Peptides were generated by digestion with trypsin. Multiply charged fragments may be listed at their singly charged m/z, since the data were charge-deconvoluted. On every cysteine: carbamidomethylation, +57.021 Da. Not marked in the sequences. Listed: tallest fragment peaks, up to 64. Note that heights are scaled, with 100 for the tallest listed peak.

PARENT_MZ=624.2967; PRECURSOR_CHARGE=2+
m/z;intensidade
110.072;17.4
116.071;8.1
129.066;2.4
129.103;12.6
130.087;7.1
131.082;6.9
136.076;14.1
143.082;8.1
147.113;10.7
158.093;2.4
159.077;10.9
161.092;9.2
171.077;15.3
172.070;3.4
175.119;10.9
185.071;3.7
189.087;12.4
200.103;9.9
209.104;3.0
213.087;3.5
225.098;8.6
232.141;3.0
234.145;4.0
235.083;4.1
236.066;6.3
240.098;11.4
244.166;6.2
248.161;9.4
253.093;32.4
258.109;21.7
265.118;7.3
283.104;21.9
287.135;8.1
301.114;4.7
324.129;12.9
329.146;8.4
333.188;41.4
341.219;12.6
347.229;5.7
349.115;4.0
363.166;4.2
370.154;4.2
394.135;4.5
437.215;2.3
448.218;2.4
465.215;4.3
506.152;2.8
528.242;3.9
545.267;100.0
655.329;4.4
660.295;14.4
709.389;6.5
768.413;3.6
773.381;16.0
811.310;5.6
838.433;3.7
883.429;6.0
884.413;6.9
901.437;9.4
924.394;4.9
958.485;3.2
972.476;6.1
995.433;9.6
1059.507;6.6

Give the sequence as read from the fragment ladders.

The precursor has m/z 624.2967 and charge 2+, which gives a neutral mass of 1246.579 Da.

y ladder, starting at 19.018 for water plus a proton, read from the C-terminus:
y1 175.119: +156.101 = R
y2 232.141: +57.022 = G
y3 333.188: +101.047 = T
y4 448.218: +115.030 = D
y5 545.267: +97.049 = P
y6 660.295: +115.028 = D
y7 773.381: +113.086 = L/I
y8 901.437: +128.056 = Q
y9 972.476: +71.039 = A
y10 1059.507: +87.031 = S
Mass difference, last y ion to MH+: 188.08 = maybe G + M, or S + T; order not shown

Reading, N- to C-terminus: [188.08 Da]SAQLDPDTGR (unresolved stretches are given as masses). L stands for leucine or isoleucine, which have the same mass.

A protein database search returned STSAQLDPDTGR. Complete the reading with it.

ST weighs 188.080, for the gap of 188.08.
Its calculated mass is 1246.579 Da, and the precursor gives 1246.579.

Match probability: 99%
Annotation:
175.119: y1
232.141: y2
333.188: y3
448.218: y4
545.267: y5
660.295: y6
773.381: y7
901.437: y8
972.476: y9
1059.507: y10
189.087: b2
158.093: y1-NH3
528.242: y5-NH3
883.429: y8-H2O
884.413: y8-NH3
171.077: b2-H2O
258.109: b3-H2O
329.146: b4-H2O
161.092: a2
131.082: int. SA-CO
159.077: int. SA
200.103: int. AQ
213.087: int. DP
287.135: int. SAQ